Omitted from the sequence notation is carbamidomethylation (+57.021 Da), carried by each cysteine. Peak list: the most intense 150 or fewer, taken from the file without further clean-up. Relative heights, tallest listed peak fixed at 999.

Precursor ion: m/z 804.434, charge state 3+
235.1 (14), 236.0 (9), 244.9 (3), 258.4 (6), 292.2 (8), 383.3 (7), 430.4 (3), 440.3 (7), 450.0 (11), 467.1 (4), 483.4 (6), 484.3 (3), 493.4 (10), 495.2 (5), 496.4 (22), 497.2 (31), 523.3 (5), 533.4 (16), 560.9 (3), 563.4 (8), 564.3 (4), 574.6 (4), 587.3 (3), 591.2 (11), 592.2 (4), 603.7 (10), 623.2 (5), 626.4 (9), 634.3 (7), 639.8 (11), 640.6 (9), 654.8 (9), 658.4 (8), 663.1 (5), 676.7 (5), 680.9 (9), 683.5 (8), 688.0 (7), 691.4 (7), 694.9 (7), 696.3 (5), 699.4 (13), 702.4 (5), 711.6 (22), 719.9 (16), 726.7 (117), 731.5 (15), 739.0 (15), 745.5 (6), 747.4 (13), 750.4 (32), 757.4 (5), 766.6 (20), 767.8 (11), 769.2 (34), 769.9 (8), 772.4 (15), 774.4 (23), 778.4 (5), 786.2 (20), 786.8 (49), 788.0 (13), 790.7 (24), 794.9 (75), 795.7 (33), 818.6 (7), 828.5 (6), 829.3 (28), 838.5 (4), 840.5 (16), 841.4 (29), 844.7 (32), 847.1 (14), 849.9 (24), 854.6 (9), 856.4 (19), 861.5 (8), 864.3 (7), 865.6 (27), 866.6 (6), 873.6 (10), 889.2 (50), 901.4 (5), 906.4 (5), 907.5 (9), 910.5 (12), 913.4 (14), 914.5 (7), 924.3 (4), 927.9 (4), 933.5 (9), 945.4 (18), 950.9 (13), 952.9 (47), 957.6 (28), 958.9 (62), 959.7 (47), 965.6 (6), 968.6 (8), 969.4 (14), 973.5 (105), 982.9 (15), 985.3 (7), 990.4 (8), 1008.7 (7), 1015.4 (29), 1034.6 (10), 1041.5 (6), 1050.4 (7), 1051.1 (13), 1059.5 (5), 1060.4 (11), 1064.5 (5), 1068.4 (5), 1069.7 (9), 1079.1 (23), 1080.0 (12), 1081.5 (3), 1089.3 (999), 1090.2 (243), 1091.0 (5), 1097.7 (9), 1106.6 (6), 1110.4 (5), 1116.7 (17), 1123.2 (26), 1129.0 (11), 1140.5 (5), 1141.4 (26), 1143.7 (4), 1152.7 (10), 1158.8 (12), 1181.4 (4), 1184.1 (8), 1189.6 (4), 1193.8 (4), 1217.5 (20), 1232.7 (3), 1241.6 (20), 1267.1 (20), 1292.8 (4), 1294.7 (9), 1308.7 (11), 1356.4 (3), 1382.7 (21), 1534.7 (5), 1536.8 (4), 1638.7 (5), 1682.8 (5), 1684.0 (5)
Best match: PHPYPALTPEQKKELADIAHR, probability 0.99
Formula: C109H171N31O31; Calculated mass: 2410.2757 Da; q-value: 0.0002
Annotation: 496.4 (y4), 1089.3 (y19²⁺), 726.7 (y19³⁺), 865.6 (b15²⁺), 1015.4 (b18²⁺)

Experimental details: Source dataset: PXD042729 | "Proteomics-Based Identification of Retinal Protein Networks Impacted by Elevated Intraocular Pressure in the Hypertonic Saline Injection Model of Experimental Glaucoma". Species: Rattus norvegicus. Conditions of this sample: strain: Brown Norway; material: retina. Enzyme: trypsin. Instrument used: LTQ Orbitrap Velos. Expect fragment mass errors of up to 0.5 m/z.